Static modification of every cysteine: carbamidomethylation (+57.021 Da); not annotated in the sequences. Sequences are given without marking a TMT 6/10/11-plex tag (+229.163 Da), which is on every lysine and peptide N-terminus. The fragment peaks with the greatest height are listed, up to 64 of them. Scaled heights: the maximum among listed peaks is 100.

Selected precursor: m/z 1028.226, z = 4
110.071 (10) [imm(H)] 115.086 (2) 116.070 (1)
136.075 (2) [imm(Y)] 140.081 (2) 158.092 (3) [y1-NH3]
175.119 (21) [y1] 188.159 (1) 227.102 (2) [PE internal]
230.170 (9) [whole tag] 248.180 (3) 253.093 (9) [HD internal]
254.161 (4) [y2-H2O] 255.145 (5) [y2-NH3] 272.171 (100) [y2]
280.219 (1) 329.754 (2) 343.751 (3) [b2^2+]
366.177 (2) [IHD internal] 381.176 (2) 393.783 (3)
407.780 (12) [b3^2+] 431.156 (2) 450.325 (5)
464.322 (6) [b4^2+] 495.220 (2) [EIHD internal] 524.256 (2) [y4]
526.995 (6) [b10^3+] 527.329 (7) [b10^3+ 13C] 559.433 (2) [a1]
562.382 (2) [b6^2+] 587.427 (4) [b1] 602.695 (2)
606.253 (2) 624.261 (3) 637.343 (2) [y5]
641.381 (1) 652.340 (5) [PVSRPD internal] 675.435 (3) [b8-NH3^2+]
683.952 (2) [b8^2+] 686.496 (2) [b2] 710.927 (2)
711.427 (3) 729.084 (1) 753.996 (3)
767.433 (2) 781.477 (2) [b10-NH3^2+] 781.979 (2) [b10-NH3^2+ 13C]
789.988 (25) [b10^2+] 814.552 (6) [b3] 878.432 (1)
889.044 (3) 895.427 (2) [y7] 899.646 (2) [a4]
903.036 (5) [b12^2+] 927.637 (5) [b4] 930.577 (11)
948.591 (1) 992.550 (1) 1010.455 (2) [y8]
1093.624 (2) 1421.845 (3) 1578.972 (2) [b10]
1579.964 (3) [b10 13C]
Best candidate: KVQIPVSRPDPEPVS[Phospho]DNEEDS[Phospho]YDEEIHDPR [40%] / KVQIPVSRPDPEPVS[Phospho]DNEEDSY[Phospho]DEEIHDPR [30%] / KVQIPVSRPDPEPVSDNEEDS[Phospho]Y[Phospho]DEEIHDPR [20%]
Taxon: Homo sapiens
Precursor neutral mass: 4108.875 Da

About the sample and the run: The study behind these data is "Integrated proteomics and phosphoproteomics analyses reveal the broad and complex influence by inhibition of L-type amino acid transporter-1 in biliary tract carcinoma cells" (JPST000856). The sample derives from Homo sapiens. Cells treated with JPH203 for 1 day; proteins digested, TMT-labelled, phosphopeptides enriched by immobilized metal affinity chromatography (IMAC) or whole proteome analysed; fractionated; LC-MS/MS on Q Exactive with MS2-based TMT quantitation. Experimental condition: strain: KKU-213; material: biliary tract cancer cells; extract: IMAC phosphopeptide enrichment. Protein digestion was performed with trypsin. Run on Q Exactive.